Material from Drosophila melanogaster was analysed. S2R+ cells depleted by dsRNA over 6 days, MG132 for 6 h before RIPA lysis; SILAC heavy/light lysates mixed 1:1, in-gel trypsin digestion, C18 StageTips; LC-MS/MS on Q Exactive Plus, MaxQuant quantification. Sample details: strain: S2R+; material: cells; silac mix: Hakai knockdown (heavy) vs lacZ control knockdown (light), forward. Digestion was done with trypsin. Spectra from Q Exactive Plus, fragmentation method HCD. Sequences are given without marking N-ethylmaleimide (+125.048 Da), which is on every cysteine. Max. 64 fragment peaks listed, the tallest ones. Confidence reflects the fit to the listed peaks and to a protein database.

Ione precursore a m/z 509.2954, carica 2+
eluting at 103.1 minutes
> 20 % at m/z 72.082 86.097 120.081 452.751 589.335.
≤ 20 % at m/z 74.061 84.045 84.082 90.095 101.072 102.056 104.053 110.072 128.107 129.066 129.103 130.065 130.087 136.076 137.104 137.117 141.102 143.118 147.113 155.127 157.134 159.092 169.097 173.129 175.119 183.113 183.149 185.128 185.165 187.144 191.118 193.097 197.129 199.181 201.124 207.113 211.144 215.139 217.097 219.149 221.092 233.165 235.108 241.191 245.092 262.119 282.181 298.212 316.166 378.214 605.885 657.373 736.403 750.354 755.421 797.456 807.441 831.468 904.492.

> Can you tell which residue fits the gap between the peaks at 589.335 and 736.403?
Here the gap is 147.068, a match for phenylalanine (F) with its residue mass of 147.068.

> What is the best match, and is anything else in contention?
LPAFPPTFK
Confidence: confident

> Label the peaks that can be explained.
- T immonium, 74.061
- K-NH3 immonium, 84.082
- L/I immonium, 86.097
- F immonium, 120.081
- y1-H2O, 129.103
- y1-NH3, 130.087
- internal PA-CO, 141.102
- y1, 147.113
- internal PA, 169.097
- a2, 183.149
- b2, 211.144
- b3, 282.181
- internal PAF, 316.166
- y8++, 452.751
- y5, 589.335
- y6, 736.403
- y7, 807.441
- y8, 904.492

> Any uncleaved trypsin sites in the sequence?
Zero.

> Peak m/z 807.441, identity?
The peak at m/z 807.441 is y7: the last 7 residues (AFPPTFK), charge 1+.